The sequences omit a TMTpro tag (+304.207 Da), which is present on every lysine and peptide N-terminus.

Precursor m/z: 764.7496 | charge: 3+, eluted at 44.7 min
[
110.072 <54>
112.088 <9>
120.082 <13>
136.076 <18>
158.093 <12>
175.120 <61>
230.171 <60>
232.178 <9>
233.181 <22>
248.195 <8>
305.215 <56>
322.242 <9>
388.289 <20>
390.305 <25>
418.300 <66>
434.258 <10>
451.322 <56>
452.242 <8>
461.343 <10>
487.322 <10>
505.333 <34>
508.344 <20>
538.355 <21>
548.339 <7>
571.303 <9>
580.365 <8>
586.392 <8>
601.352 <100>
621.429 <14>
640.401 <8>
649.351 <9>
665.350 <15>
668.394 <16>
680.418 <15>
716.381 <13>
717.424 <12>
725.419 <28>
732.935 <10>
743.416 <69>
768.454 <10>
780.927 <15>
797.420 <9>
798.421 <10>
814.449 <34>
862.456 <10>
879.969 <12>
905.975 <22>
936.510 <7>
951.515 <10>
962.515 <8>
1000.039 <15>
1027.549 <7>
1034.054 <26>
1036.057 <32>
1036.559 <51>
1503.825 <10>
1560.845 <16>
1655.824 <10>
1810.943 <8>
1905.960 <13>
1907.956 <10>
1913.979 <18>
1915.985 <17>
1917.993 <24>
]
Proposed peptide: LSYGPEEKDMIVM(+15.99)R 0.95
Monoisotopic mass: 2291.2151 Da | Mass error: +5.2 ppm | Cleavages seen: 9 of 13 | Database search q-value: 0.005 | Protein: Alpha-aminoadipic semialdehyde synthase, mitochondrial (Aass, Q99K67) | Protein positions: 826-839 | Neutral mass: 2291.227 Da | Residues the ladder does not order: P5-E6, E7-D9, V12-M13
Fragment ions:
mz,ion
112.088,Imm-R-NH3
136.076,Imm-Y
158.093,y1-NH3
175.120,y1
305.215,whole tag
390.305,a1
418.300,b1
487.322,b2-H2O
505.333,b2
601.352,y5-CH4SO
640.401,a3
665.350,y5
668.394,b3
716.381,y6-CH4SO
725.419,b4
743.416,prec-CH4SO^3+
814.449,b9^2+
879.969,b10^2+
936.510,b11^2+
951.515,b6
1503.825,y10-CH4SO
1560.845,y11-CH4SO
1810.943,y13-CH4SO

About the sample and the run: Derived from Mus musculus. Sample details: run type: fraction series; material: liver; fraction: 48. The digest was prepared with trypsin. The measurements used Orbitrap Exploris 480 as the mass spectrometer and HCD for fragmentation.